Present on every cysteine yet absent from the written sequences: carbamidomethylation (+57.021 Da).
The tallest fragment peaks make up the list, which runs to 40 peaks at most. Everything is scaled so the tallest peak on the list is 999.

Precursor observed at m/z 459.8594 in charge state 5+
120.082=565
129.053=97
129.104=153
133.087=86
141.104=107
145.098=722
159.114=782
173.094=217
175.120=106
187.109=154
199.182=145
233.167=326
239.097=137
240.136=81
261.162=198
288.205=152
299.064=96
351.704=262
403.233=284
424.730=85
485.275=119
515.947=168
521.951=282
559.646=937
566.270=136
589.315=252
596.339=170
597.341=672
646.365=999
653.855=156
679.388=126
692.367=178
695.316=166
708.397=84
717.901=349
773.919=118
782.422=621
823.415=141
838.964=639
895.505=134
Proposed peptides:
1. TASVFLLEKDRLVKENNYR: 99%
Chemical formula: C102H167N29O31
Protein's organism: Homo sapiens
Peak identities:
- 175.120: y1 +R
- 566.270: y4 +NNY
- 695.316: y5 +E
- 823.415: y6 +K
- 596.339: y9(2+) +RLV
- 653.855: y10(2+) +D
- 717.901: y11(2+) +K
- 782.422: y12(2+) +E
- 521.951: y12(3+)
- 838.964: y13(2+) +L
- 559.646: y13(3+)
- 895.505: y14(2+) +L
- 597.341: y14(3+)
- 646.365: y15(3+) +F
- 679.388: y16(3+) +V
- 708.397: y17(3+) +S
- 173.094: b2 +TA
- 145.098: a2
- 159.114: internal SV-CO
- 187.109: internal SV
- 233.167: internal FL-CO
- 261.162: internal FL
- 120.082: immonium F

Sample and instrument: The sample originates from Homo sapiens. Digestion was done with trypsin. Fragmentation mode: HCD.